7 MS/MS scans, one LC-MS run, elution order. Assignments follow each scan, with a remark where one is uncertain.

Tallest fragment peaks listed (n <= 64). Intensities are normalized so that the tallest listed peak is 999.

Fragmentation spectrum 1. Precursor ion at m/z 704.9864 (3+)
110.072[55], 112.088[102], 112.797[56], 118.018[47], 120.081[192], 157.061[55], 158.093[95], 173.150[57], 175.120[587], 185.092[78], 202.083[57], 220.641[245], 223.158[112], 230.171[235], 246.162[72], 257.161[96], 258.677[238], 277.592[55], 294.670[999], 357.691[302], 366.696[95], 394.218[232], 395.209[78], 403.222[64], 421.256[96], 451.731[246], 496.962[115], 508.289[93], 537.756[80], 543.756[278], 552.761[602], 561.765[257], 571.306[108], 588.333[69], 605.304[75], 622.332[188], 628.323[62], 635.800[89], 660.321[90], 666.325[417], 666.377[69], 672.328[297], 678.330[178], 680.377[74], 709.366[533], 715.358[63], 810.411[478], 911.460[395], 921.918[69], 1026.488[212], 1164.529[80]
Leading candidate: (tmt)-RSDGSTS(ph)SDTTSNSFVR - doubtful; or (tmt)-RSDGS(ph)TSSDTTSNSFVR - doubtful; or (tmt)-RSDGST(ph)SSDTTSNSFVR - doubtful; or (tmt)-RSDGSTSS(ph)DTTSNSFVR - doubtful
These differ only in where the modification sits.
Taxon: Mus musculus
Peak assignments (first sequence): 175.120: y1 | 421.256: y3 | 508.289: y4 | 622.332: y5 | 709.366: y6 | 810.411: y7 | 911.460: y8 | 1026.488: y9 | 588.333: b3 | 294.670: b3++ | 366.696: b5++ | 158.093: y1-NH3 | 257.161: y2-NH3 | 605.304: y5-NH3 | 571.306: b3-NH3 | 628.323: b4-NH3 | 715.358: b5-NH3 | 357.691: b5-H2O++ | 451.731: b7-H3PO4++ | 552.761: b9-H3PO4++ | 672.328: prec-H3PO4+++ | 202.083: int. SN | 112.088: imm R-NH3 | 120.081: imm F | 230.171: tag ion

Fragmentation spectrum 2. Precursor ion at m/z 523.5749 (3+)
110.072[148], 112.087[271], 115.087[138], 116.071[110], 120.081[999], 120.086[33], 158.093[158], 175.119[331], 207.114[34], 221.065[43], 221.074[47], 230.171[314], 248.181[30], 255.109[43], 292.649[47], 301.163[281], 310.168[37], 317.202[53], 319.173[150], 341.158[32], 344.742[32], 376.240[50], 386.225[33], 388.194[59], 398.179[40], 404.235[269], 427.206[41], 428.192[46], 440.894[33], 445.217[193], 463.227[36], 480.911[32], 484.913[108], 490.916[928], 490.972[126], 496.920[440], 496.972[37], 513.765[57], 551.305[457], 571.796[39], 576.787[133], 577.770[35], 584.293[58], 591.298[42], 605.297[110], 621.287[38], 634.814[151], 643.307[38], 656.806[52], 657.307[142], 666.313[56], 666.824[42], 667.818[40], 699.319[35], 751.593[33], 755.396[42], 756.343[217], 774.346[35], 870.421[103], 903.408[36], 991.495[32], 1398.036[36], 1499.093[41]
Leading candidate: (tmt)-SSFFGDRGS(ph)GSR - confident
Bonds covered: 8 of 11
Taxon: Mus musculus
Peak assignments: 175.119: y1 | 319.173: y3 | 317.202: b1 | 404.235: b2 | 551.305: b3 | 755.396: b5 | 870.421: b6 | 513.765: b7++ | 158.093: y1-NH3 | 301.163: y3-H2O | 388.194: y4-H3PO4 | 445.217: y5-H3PO4 | 577.770: y11-H3PO4++ | 386.225: b2-H2O | 576.787: b9-H3PO4++ | 605.297: b10-H3PO4++ | 376.240: a2 | 490.916: prec-H3PO4+++ | 112.087: imm R-NH3 | 120.081: imm F | 230.171: tag ion

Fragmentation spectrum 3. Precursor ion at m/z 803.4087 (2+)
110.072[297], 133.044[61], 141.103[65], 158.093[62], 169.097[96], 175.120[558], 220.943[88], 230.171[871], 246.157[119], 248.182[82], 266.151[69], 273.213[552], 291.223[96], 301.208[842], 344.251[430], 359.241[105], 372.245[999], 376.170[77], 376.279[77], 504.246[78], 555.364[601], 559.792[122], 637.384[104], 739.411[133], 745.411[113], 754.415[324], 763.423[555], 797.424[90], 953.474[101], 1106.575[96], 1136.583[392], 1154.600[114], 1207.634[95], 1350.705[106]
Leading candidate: (tmt)-AAPPAC(cam)SS(ph)PVLAR - fairly confident; or (tmt)-AAPPAC(cam)S(ph)SPVLAR - doubtful
These differ only in where the modification sits.
Bonds covered: 8 of 12
Taxon: Mus musculus
Peak assignments (first sequence): 175.120: y1 | 246.157: y2 | 359.241: y3 | 555.364: y5 | 301.208: b1 | 372.245: b2 | 637.384: b5 | 797.424: b6 | 158.093: y1-NH3 | 1136.583: y11-H3PO4 | 1207.634: y12-H3PO4 | 953.474: b8-H3PO4 | 273.213: a1 | 344.251: a2 | 754.415: prec-H3PO4++ | 141.103: int. AP-CO | 169.097: int. AP | 266.151: int. APP | 133.044: imm C(cam) | 230.171: tag ion

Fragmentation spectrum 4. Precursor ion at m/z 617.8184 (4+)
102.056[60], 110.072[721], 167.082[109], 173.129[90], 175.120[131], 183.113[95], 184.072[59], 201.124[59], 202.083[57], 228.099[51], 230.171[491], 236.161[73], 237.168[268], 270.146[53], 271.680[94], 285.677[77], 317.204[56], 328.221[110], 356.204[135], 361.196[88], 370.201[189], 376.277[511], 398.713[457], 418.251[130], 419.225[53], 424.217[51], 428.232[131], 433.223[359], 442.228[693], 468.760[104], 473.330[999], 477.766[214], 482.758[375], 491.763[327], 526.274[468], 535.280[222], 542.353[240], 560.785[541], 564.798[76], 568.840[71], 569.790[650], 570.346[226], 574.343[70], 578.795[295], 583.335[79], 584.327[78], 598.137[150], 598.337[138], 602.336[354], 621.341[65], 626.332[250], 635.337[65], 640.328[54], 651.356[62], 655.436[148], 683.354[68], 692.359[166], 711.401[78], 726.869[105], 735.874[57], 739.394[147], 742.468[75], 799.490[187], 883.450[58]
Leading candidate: (tmt)-STPSHGSVSSLNSTGSLS(ph)PK(tmt) - confident
Bonds covered: 15 of 19
Taxon: Mus musculus
Peak assignments: 376.277: y1 | 473.330: y2 | 237.168: y2++ | 640.328: y3 | 317.204: b1 | 418.251: b2 | 602.336: b4 | 739.394: b5 | 370.201: b5++ | 398.713: b6++ | 883.450: b7 | 442.228: b7++ | 491.763: b8++ | 535.280: b9++ | 578.795: b10++ | 635.337: b11++ | 692.359: b12++ | 735.874: b13++ | 542.353: y3-H3PO4 | 271.680: y3-H3PO4++ | 655.436: y4-H3PO4 | 328.221: y4-H3PO4++ | 742.468: y5-H3PO4 | 799.490: y6-H3PO4 | 584.327: b4-H2O | 361.196: b5-H2O++ | 433.223: b7-H2O++ | 482.758: b8-H2O++ | 526.274: b9-H2O++ | 569.790: b10-H2O++ | 626.332: b11-H2O++ | 683.354: b12-H2O++ | 726.869: b13-H2O++ | 574.343: a4 | 711.401: a5 | 173.129: int. SL-CO | 183.113: int. SL-H2O | 184.072: int. NS-H2O | 201.124: int. SL | 202.083: int. NS | 110.072: imm H | 230.171: tag ion

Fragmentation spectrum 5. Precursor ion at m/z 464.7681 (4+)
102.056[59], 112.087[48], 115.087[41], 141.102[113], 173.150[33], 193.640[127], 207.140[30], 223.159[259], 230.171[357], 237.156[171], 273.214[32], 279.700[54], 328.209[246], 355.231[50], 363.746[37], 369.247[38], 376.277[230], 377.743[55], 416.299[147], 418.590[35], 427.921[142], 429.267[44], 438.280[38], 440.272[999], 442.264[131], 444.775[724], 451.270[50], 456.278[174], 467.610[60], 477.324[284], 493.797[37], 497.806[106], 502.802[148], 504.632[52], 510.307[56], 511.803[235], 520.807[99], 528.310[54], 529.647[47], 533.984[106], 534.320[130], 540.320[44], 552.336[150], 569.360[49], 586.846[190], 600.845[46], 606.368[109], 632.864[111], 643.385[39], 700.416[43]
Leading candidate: (tmt)-RSLS(ph)VERLETK(tmt) - confident
Bonds covered: 8 of 10
Taxon: Mus musculus
Peak assignments: 376.277: y1 | 477.324: y2 | 606.368: y3 | 438.280: y5++ | 502.802: y6++ | 552.336: y7++ | 193.640: b1++ | 237.156: b2++ | 493.797: y6-H2O++ | 586.846: y8-H3PO4++ | 643.385: y9-H3PO4++ | 456.278: b2-NH3 | 569.360: b3-NH3 | 328.209: b4-H3PO4++ | 377.743: b5-H3PO4++ | 442.264: b6-H3PO4++ | 440.272: prec-H3PO4++++ | 102.056: imm E | 112.087: imm R-NH3 | 230.171: tag ion

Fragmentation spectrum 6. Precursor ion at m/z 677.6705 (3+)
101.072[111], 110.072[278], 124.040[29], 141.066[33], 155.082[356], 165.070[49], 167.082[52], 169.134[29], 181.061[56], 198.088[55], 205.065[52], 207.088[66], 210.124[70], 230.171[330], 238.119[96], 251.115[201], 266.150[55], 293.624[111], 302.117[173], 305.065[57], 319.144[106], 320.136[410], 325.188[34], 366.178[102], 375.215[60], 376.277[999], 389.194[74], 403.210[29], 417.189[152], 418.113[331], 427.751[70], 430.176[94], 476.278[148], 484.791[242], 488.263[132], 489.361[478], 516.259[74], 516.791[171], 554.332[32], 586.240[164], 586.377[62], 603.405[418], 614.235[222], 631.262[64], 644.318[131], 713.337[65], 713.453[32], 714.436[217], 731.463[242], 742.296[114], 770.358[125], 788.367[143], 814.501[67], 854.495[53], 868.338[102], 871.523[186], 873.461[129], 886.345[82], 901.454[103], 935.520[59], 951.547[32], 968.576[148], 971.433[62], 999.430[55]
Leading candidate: (ac)-AHS(ph)PVQSGLPGM(ox)QNLK(tmt) - confident
Bonds covered: 11 of 15
Taxon: Mus musculus
Peak assignments: 376.277: y1 | 489.361: y2 | 603.405: y3 | 731.463: y4 | 935.520: y6 | 516.791: y7++ | 251.115: b2 | 418.113: b3 | 614.235: b5 | 742.296: b6 | 886.345: b8 | 999.430: b9 | 586.377: y3-NH3 | 713.453: y4-H2O | 714.436: y4-NH3 | 814.501: y5-CH4SO | 871.523: y6-CH4SO | 968.576: y7-CH4SO | 484.791: y7-CH4SO++ | 320.136: b3-H3PO4 | 417.189: b4-H3PO4 | 516.259: b5-H3PO4 | 644.318: b6-H3PO4 | 366.178: b7-H3PO4++ | 788.367: b8-H3PO4 | 868.338: b8-H2O | 901.454: b9-H3PO4 | 586.240: a5 | 971.433: a9 | 155.082: int. PG | 205.065: int. GM(ox) | 302.117: int. PGM(ox) | 305.065: int. HS(ph) | 325.188: int. PVQ | 430.176: int. PGM(ox)Q | 101.072: imm Q | 110.072: imm H | 230.171: tag ion

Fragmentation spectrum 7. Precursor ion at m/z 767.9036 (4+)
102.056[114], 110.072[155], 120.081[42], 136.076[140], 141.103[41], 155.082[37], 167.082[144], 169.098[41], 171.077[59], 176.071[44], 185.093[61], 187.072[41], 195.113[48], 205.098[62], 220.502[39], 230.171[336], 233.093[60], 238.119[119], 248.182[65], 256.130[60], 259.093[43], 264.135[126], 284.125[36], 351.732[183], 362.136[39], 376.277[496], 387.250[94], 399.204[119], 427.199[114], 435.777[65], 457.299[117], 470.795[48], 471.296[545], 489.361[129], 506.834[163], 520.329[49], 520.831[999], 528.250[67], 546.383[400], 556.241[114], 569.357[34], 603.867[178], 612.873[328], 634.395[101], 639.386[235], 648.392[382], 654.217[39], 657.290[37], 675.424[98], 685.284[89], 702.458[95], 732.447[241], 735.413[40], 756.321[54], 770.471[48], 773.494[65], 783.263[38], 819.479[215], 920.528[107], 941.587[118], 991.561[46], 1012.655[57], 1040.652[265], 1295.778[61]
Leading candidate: (tmt)-K(tmt)DAPAVPSAPPSY(ph)EEATSGEGLK(tmt) - leaning; or (tmt)-K(tmt)DAPAVPSAPPS(ph)YEEATSGEGLK(tmt) - doubtful
These differ only in where the modification sits.
Taxon: Mus musculus
Peak assignments (first sequence): 376.277: y1 | 489.361: y2 | 546.383: y3 | 675.424: y4 | 732.447: y5 | 819.479: y6 | 920.528: y7 | 991.561: y8 | 702.458: b2 | 351.732: b2++ | 773.494: b3 | 387.250: b3++ | 435.777: b4++ | 941.587: b5 | 471.296: b5++ | 1040.652: b6 | 520.831: b6++ | 569.357: b7++ | 612.873: b8++ | 1295.778: b9 | 648.392: b9++ | 603.867: b8-H2O++ | 639.386: b9-H2O++ | 1012.655: a6 | 141.103: int. AP-CO | 167.082: int. PS-H2O | 169.098: int. AP | 185.093: int. PS | 187.072: int. DA | 195.113: int. PP | 238.119: int. PSA-H2O | 256.130: int. PSA | 259.093: int. EE | 284.125: int. DAP | 654.217: int. PPSY(ph)E | 783.263: int. PPSY(ph)EE | 102.056: imm E | 136.076: imm Y | 230.171: tag ion

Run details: The sample was sourced from Mus musculus. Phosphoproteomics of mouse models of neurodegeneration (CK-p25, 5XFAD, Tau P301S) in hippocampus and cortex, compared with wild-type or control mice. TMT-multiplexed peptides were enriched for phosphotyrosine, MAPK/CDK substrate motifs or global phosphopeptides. The sample: method: TMT labelled, phosphopeptide enrichment, LC-MS/MS. Cleaved with trypsin. Fragmented using HCD.